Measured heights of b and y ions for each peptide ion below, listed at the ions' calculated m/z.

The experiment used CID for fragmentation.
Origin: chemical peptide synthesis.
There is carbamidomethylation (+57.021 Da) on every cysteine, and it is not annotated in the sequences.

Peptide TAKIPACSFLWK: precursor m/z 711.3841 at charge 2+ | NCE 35
301.187 , 7 [b3+]
333.192 , 1 [y2+]
414.271 , 40 [b4+]
415.215 , 8 [b8++]
504.752 , 2 [y8++]
561.294 , 2 [y9++]
625.342 , 14 [y10++]
680.377 , 2 [y5+]
840.407 , 1 [y6+]
911.444 , 2 [y7+]
1008.497 , 100 [y8+]
1089.576 , 2 [b10+]
1121.581 , 13 [y9+]
1275.655 , 1 [b11+]

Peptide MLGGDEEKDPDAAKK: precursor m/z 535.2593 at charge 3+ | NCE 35
245.132 , 6 [b2+]
315.184 , 8 [y6++]
417.282 , 2 [y4+]
488.208 , 2 [b9++]
501.267 , 2 [y9++]
629.362 , 6 [y6+]
651.812 , 2 [y12++]
680.323 , 100 [y13++]
729.332 , 1 [b14++]
732.287 , 1 [b7+]
736.865 , 31 [y14++]
975.409 , 4 [b9+]

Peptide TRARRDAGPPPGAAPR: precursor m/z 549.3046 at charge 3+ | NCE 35
175.119 , 4 [y1+]
258.156 , 4 [b2+]
272.172 , 12 [y2+]
284.664 , 4 [y6++]
321.201 , 100 [b5++]
333.190 , 8 [y7++]
378.715 , 25 [b6++]
381.716 , 17 [y8++]
414.246 , 8 [y4+]
442.744 , 12 [b8++]
471.267 , 8 [y5+]
485.294 , 21 [b4+]
491.270 , 8 [b9++]
503.259 , 17 [y11++]
568.320 , 25 [y6+]
581.310 , 33 [y12++]
616.834 , 8 [b12++]
652.353 , 38 [b13++]
659.360 , 8 [y13++]
665.373 , 46 [y7+]
687.871 , 54 [b14++]
694.879 , 29 [y14++]
736.397 , 17 [b15++]
762.426 , 29 [y8+]
819.447 , 12 [y9+]
890.484 , 96 [y10+]
1005.511 , 54 [y11+]

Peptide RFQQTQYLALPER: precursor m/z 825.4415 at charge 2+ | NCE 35
304.177 , 3 [b2+]
349.713 , 2 [y6++]
401.214 , 25 [y3+]
432.235 , 4 [b3+]
476.735 , 7 [b7++]
514.298 , 10 [y4+]
533.277 , 4 [b8++]
560.294 , 10 [b4+]
568.796 , 3 [b9++]
585.336 , 12 [y5+]
661.342 , 4 [b5+]
698.420 , 11 [y6+]
789.400 , 14 [b6+]
861.483 , 13 [y7+]
952.464 , 17 [b7+]
989.541 , 12 [y8+]
1065.548 , 17 [b8+]
1090.589 , 17 [y9+]
1136.585 , 46 [b9+]
1218.648 , 10 [y10+]
1249.669 , 100 [b10+]
1346.722 , 19 [b11+]
1475.764 , 56 [b12+]
1493.775 , 32 [y12+]

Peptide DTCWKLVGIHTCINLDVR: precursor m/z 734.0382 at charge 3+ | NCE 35
274.187 , 33 [y2+]
960.461 , 22 [b8+]
963.964 , 100 [b16++]

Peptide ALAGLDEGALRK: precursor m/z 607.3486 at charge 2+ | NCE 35
185.128 , 6 [b2+]
256.166 , 4 [b3+]
303.214 , 5 [y2+]
313.187 , 9 [b4+]
337.203 , 2 [y6++]
394.717 , 3 [y7++]
416.298 , 7 [y3+]
426.271 , 8 [b5+]
451.259 , 3 [y8++]
479.769 , 34 [y9++]
487.335 , 5 [y4+]
515.288 , 100 [y10++]
534.296 , 5 [b11++]
541.298 , 24 [b6+]
544.357 , 26 [y5+]
571.830 , 15 [y11++]
670.341 , 4 [b7+]
673.399 , 57 [y6+]
727.362 , 1 [b8+]
788.426 , 43 [y7+]
798.399 , 2 [b9+]
901.510 , 9 [y8+]
911.483 , 1 [b10+]
958.532 , 20 [y9+]
1029.569 , 20 [y10+]
1067.584 , 8 [b11+]

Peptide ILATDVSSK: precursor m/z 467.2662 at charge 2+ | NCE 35
227.175 , 29 [b2+]
298.213 , 4 [b3+]
399.260 , 1 [b4+]
420.245 , 2 [y4+]
514.287 , 1 [b5+]
535.272 , 2 [y5+]
636.320 , 9 [y6+]
707.357 , 100 [y7+]
820.441 , 5 [y8+]